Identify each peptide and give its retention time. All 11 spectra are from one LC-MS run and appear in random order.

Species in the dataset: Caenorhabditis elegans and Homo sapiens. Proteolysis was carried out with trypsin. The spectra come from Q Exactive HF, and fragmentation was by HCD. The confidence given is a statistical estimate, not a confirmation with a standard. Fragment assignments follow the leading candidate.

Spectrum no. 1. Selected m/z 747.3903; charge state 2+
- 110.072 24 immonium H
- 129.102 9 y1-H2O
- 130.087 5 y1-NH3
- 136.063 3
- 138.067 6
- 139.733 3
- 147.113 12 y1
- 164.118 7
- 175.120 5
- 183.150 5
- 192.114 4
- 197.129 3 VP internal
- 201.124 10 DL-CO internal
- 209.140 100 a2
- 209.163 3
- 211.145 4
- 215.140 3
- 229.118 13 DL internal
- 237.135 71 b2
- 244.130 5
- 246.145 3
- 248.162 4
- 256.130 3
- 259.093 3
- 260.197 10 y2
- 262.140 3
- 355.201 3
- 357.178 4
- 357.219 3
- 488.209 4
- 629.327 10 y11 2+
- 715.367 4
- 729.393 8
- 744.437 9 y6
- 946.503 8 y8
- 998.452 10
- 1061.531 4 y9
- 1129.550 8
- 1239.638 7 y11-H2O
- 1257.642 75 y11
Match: HVPVDSDNRVDLK 98%
Eluted at 42.1 min

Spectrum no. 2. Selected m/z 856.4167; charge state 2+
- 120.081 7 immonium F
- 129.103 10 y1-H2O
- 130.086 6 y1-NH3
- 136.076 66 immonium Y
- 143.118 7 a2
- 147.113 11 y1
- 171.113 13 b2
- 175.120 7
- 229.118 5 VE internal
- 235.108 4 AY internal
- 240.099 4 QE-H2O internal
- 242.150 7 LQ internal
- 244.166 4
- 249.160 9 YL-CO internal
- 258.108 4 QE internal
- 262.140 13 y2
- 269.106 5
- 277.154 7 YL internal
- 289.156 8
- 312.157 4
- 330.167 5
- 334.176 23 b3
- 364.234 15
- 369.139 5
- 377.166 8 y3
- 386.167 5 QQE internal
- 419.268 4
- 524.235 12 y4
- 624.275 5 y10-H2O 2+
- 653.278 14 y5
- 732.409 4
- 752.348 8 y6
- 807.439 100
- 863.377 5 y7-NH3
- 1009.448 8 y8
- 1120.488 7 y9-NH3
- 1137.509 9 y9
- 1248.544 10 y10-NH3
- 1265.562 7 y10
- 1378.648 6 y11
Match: VAYLQQEQVEFDDK 99%
Eluted at 96.7 min

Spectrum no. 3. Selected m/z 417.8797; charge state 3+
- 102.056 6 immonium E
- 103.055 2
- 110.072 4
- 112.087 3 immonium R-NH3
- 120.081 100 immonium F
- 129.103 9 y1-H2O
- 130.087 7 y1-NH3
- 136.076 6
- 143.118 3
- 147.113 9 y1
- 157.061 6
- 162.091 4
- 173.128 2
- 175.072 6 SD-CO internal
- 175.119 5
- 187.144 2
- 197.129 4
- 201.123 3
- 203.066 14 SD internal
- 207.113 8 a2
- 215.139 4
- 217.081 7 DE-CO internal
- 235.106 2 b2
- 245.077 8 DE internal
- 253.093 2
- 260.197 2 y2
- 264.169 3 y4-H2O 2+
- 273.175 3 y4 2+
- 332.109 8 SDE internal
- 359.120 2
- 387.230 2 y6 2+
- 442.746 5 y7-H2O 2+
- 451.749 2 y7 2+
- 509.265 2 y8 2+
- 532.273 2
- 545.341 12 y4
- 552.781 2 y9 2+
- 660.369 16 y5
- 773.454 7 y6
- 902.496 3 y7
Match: FSDEIDERLK 99%
Eluted at 65.1 min

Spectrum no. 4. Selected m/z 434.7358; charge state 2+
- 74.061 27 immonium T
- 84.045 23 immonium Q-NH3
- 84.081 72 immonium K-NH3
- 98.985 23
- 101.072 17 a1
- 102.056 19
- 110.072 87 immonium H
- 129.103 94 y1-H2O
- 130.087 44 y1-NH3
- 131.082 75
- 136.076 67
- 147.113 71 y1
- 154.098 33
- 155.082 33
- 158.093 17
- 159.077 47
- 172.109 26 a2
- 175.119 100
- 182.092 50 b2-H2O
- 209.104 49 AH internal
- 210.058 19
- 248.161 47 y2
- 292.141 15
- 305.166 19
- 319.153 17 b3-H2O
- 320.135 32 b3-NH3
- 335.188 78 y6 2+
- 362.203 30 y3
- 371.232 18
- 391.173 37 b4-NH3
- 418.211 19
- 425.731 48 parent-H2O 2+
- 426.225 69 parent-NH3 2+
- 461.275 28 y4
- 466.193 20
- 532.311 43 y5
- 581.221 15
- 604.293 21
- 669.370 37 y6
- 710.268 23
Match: QAHAVNTK 99%
Eluted at 2.9 min

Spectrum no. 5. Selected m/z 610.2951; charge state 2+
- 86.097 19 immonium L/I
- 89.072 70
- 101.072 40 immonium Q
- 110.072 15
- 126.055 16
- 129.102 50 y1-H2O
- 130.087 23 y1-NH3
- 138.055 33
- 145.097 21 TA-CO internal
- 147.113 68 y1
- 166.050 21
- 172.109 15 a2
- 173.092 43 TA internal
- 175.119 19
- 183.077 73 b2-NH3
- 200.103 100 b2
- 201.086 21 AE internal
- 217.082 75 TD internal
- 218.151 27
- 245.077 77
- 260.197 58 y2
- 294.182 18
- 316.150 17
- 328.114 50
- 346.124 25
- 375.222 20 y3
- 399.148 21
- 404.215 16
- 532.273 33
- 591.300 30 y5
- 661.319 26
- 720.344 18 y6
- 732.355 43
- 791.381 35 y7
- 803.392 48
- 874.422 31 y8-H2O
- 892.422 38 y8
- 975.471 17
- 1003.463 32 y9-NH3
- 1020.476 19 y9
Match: AQQTAETDDIK 99%
Apparently also in the isolation window: DETAAAEGAGEAK, 2+, precursor 610.28. Ions: 218.151 (y2), 245.077 (b2), 346.124 (b3), 404.215 (y4), 532.273 (y6), 661.319 (y7), 732.355 (y8), 803.392 (y9), 975.471 (y11)
Eluted at 23.6 min

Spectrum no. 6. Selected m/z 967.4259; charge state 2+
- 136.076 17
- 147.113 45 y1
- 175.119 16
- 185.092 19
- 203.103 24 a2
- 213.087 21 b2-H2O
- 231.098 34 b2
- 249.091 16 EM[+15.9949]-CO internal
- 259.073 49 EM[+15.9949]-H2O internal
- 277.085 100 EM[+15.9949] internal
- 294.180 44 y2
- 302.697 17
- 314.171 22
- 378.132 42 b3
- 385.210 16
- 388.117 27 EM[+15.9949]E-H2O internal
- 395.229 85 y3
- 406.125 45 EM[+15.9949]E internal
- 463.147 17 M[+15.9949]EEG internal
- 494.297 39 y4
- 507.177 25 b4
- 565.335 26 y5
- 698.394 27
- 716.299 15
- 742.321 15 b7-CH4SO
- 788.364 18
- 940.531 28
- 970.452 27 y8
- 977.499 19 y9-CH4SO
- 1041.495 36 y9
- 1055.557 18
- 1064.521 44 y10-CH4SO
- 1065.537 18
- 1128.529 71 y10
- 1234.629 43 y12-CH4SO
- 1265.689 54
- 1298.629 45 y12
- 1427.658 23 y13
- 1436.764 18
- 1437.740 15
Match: TEM[+15.9949]EEGLSAEM[+15.9949]EAVTFK 99%
Eluted at 95.0 min

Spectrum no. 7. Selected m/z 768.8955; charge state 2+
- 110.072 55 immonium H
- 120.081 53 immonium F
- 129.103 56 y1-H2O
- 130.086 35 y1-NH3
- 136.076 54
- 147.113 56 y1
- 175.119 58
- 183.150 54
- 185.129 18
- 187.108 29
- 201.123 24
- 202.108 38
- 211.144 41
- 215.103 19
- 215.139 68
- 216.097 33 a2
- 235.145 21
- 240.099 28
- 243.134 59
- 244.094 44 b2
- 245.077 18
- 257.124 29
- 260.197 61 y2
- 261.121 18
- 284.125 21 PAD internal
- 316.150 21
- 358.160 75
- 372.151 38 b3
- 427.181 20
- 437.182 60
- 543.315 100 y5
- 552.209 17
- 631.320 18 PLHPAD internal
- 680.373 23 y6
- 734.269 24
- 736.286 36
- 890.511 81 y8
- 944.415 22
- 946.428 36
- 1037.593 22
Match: NEQQFPLHPADLK 99%
Eluted at 84.7 min

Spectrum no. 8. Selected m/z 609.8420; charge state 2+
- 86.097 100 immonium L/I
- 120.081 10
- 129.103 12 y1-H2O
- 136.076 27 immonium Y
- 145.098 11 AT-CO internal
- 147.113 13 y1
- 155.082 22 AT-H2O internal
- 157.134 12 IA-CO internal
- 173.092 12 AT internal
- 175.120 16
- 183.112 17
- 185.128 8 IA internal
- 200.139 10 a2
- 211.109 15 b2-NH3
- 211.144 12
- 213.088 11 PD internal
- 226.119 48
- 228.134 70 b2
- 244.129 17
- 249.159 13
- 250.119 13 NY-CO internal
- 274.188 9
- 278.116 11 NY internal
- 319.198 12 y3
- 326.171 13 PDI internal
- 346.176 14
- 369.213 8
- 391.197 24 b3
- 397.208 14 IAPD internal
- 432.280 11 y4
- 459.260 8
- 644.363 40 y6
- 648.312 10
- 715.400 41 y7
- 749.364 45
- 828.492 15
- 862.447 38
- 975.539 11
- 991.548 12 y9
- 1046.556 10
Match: INYIAPDIATK 99%
Eluted at 93.9 min

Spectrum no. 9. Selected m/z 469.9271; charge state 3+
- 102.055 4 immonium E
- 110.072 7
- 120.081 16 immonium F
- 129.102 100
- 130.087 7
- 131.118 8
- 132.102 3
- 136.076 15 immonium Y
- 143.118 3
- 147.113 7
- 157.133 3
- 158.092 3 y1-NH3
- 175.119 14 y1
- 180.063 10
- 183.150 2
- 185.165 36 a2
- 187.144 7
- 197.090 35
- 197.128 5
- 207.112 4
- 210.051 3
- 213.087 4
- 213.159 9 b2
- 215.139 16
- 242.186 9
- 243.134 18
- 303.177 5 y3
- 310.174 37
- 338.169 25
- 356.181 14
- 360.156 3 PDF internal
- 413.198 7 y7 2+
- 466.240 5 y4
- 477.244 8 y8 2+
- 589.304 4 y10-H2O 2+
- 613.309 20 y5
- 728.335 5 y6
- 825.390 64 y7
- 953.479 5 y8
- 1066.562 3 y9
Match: VLELKPDFYGAR 99%
Eluted at 101.6 min

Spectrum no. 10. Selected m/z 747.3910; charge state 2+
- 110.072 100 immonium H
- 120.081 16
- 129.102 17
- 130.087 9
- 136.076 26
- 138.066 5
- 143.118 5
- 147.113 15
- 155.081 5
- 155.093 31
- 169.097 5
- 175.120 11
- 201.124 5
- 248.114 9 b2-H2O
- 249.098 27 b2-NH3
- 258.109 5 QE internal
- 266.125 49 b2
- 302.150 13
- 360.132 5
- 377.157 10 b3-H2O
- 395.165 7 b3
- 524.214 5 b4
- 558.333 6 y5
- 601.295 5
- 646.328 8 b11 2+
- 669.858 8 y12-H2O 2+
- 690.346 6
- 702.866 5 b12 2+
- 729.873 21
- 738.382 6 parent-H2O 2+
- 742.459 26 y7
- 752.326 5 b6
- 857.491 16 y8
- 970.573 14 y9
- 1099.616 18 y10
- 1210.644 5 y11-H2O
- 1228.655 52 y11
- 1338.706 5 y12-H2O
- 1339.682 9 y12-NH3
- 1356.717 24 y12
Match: HQEELDALRAQLA 99%
Eluted at 95.5 min

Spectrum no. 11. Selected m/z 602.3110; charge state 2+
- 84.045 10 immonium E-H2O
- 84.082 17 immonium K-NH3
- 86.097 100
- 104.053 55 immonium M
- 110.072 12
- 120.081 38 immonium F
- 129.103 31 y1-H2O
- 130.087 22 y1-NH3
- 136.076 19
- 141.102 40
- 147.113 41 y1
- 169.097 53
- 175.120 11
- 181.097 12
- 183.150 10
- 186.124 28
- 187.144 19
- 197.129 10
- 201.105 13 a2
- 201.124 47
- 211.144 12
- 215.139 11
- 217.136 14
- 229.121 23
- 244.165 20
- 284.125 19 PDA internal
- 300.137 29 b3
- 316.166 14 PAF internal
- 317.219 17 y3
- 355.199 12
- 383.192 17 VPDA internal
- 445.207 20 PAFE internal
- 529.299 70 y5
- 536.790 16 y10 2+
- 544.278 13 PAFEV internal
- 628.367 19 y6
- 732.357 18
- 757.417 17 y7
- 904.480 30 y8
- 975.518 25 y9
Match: MPAFEVPDAVK 99%
Eluted at 113.6 min